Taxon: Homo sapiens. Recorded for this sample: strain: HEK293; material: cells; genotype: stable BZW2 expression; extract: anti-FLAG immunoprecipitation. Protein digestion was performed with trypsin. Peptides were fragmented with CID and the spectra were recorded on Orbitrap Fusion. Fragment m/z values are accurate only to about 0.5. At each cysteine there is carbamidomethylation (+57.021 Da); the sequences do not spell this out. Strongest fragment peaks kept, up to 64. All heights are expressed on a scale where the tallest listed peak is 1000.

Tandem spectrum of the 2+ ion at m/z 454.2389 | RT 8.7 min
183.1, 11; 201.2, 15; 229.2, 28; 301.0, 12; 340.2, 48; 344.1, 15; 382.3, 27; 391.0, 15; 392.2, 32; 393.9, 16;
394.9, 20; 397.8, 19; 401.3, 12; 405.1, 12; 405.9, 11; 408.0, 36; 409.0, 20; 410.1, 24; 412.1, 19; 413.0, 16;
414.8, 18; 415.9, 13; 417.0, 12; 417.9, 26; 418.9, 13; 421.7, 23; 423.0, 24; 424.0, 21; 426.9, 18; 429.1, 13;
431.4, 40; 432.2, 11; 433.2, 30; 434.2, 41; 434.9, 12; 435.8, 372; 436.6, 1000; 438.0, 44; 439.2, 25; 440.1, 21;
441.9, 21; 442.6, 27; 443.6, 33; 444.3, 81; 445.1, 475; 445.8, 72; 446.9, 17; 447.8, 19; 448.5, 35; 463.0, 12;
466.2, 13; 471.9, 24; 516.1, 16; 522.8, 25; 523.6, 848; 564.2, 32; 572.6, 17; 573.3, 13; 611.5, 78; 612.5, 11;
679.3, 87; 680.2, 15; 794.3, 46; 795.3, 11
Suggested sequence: IDDGDK(+8.01)TK(+8.01)
Probability correct: 0.40
Close rivals: something unlisted (confidence 0.60)
Explained peaks: b2+ at 229.2 | y6++ at 340.2 | y3+ at 392.2 | prec-H2O++ at 445.1 | y5+ at 564.2 | y6+ at 679.3 | y6+ M+1 at 680.2 | y7+ at 794.3 | y7+ M+1 at 795.3